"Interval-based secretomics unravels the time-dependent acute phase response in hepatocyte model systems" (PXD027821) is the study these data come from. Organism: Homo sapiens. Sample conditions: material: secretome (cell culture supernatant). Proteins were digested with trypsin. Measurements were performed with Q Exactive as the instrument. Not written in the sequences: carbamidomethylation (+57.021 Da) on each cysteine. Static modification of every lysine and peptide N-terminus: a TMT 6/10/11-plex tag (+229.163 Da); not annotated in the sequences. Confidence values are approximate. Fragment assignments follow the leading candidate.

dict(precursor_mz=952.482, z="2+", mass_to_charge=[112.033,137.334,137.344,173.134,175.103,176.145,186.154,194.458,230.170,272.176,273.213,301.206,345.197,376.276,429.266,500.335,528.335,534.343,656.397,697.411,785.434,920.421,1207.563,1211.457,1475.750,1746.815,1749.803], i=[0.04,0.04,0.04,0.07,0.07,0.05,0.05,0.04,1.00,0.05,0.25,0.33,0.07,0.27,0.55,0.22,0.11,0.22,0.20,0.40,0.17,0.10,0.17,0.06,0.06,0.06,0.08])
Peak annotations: 230.170 cleaved tag, 273.213 a1, 301.206 b1, 376.276 y1, 429.266 b2, 500.335 a3, 528.335 b3, 534.343 y3, 656.397 b4, 697.411 y4, 785.434 b5, 1207.563 b8
Rank 1: AQVQEFCDYGTK
Chance of being right: 0.99
Alternatives: nothing close
Mods: only the fixed ones
Theoretical neutral mass: 1902.9551 Da
Intensity explained: 82%
Measured neutral mass: 1902.949 Da